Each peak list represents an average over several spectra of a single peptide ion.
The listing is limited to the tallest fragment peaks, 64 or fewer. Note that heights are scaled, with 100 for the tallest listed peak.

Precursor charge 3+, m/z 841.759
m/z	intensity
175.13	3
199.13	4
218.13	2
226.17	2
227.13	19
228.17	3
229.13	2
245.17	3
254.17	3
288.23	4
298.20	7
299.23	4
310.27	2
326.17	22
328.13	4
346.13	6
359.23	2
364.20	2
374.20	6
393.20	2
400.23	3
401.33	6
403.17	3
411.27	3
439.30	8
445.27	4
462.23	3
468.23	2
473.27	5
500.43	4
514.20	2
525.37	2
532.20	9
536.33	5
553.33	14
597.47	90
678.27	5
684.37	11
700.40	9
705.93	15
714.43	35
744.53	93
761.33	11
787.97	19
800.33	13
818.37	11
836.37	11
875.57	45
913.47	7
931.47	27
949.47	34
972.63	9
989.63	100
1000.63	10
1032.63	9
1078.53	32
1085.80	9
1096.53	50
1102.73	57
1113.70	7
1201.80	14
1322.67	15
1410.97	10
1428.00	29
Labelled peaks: y1 at 175.13; y2 at 288.23; y3 at 401.33; y4 at 500.43; y5 at 597.47; y6 at 744.53; y7 at 875.57; y8 at 989.63; y9 at 1102.73; y10 at 1201.80; y12 at 1428.00; y12²⁺ at 714.43; y13²⁺ at 787.97; b3 at 364.20; b6 at 678.27; b8 at 836.37; b9 at 949.47; b10 at 1096.53; b12 at 1322.67; y8-NH3 at 972.63; b2-H2O at 199.13; b3-H2O at 346.13; b4-H2O at 403.17; b5-H2O at 532.20; b7-H2O at 761.33; b8-H2O at 818.37; b9-H2O at 931.47; b10-H2O at 1078.53; a4 at 393.20
Suggested sequence: ESM(ox)GEQTGLFPEVLNMFPVLLR (99%)
PTMs: oxidation on M3
Theoretical neutral mass: 2522.2549 Da
Matched intensity: 76%
Protein match: Cytochrome P450 2D3 (Cyp2d3, P12938)
Location: 214-235
Taxon: Rattus norvegicus
Residues the ladder does not order: E1-M3, G4-Q6, T7-G8, P11-E12

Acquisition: Sample source (organism): Rattus norvegicus. For these spectra the fragmentation method was CID. The fragment scans are low resolution (about ±0.5 m/z).